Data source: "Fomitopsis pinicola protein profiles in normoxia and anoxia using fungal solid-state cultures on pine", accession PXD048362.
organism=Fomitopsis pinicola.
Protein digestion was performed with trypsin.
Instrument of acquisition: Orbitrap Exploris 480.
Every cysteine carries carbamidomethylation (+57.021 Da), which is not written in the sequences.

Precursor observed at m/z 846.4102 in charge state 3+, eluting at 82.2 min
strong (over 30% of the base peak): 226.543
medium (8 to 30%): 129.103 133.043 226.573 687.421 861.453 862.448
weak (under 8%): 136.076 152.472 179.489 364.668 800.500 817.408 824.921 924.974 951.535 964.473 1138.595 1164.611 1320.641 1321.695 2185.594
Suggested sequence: GMCLNLEADNVGVSIFGNDRDIK (prob. 60%) / none of these (prob. 40%)
Annotation:
y1-H2O	129.103
imm C(cam)	133.043
y7	817.408
y15^2+	824.921
y17^2+	924.974
y8	964.473
y10	1164.611